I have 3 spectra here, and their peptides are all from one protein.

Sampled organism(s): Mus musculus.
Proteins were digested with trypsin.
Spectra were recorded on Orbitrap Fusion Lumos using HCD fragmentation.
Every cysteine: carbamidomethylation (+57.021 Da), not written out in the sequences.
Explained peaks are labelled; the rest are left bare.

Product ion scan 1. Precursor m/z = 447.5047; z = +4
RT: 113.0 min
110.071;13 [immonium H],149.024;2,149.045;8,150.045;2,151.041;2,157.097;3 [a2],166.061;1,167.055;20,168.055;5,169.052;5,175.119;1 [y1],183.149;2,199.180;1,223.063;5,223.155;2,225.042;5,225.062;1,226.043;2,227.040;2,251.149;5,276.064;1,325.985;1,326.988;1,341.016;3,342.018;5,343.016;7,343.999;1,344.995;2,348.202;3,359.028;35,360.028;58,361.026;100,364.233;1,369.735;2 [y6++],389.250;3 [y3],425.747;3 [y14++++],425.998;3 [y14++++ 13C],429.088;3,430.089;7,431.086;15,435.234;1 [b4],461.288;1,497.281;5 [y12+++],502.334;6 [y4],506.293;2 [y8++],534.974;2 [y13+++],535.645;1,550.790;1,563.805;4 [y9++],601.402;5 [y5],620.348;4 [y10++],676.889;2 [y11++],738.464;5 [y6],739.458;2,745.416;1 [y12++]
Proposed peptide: SPLHLLDCIHVLLTR
Probability: 0.99
Competing matches: -

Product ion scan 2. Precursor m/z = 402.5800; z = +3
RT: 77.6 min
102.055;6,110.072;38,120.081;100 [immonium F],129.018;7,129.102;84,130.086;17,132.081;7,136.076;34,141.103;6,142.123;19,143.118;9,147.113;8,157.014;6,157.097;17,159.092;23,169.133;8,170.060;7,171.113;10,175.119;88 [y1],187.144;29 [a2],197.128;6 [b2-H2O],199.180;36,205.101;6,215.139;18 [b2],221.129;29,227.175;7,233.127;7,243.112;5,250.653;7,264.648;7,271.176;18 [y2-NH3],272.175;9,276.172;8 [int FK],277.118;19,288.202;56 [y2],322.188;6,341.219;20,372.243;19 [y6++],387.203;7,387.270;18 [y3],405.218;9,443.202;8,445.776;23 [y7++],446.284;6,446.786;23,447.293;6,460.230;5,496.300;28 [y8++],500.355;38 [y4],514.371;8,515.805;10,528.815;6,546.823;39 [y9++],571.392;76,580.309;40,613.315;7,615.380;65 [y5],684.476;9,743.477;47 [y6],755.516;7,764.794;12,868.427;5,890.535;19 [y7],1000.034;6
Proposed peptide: ITTFKDLVIR
Probability: 0.99
Competing matches: -
Probable second peptide in the scan: NPVHAIGLLIR, charge 3, m/z 401.58; its peaks: 514.371 [y4]; 571.392 [y5]; 684.476 [y6]; 755.516 [y7]

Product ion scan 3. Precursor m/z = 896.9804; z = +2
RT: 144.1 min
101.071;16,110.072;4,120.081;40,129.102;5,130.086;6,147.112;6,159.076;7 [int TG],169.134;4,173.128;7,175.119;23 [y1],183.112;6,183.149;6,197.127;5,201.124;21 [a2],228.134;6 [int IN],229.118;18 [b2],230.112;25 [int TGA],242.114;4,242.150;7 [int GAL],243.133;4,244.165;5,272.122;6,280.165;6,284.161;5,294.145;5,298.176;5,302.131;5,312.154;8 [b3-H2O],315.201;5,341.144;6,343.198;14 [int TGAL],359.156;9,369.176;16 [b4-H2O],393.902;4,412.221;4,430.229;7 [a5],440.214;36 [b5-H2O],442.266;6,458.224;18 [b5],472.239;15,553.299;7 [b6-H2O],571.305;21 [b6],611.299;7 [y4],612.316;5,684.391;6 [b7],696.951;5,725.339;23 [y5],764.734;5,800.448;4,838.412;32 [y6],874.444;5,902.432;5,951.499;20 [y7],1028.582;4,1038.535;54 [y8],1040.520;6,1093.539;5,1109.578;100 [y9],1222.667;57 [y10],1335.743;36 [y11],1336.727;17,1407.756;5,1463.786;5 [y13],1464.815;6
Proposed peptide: EVTGALIASLINCYIR
Probability: 0.99
Competing matches: -

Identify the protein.
Nuclear pore complex protein Nup155 (Nup155, Q99P88).

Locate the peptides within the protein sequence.
ITTFKDLVIR (820-829), EVTGALIASLINCYIR (832-847), SPLHLLDCIHVLLTR (1319-1333).

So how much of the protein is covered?
Coverage by residue: 41 of 1391 (3%).